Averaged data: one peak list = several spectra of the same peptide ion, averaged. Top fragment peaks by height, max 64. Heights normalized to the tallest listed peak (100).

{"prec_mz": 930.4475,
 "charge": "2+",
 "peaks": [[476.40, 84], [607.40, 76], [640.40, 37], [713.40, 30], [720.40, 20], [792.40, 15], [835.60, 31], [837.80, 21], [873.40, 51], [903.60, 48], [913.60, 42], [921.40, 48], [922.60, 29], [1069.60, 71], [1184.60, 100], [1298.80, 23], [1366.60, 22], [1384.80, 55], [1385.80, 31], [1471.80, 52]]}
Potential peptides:
1. SGMISSLDFSDIMSTIR (0.99)
Chemical formula: C78H130N20O28S2
Calculated monoisotopic mass: 1858.8805 Da
Matched intensity: 70%
Residues the ladder does not order: S1-I4, S6-L7, S14-R17
Matched peaks: {"476.40": "y4", "607.40": "y5", "720.40": "y6", "835.60": "y7", "921.40": "p-H2O²⁺", "922.60": "y8", "1069.60": "y9", "1184.60": "y10", "1366.60": "b13-H2O", "1384.80": "y12", "1385.80": "y12 13C", "1471.80": "y13"}

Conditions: Sample from Danio rerio. The data were collected using CID fragmentation. Expect fragment mass errors of up to 0.5 m/z.